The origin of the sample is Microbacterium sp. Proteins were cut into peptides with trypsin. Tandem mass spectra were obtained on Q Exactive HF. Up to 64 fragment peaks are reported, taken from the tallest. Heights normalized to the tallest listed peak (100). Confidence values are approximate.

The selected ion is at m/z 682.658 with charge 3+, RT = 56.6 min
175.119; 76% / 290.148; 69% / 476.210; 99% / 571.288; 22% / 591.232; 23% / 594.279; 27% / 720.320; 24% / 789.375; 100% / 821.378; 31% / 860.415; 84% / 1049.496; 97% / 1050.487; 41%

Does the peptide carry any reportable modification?
Modifications to report: none.

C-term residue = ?
Arginine, i.e. R.

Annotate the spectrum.
175.119 y_1
290.148 y_2
476.210 y_4
571.288 b_5
591.232 y_5
789.375 y_7
821.378 b_7
860.415 y_8
1049.496 b_9

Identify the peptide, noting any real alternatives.
REGVEYSVEHAVVDGEDR [near certain]

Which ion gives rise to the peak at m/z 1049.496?
m/z 1049.496 corresponds to b_9, i.e. the first 9 residues (REGVEYSVE), charge 1+.

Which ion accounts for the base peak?
For m/z 789.375, the assignment is y_7: the last 7 residues (VVDGEDR), charge 1+.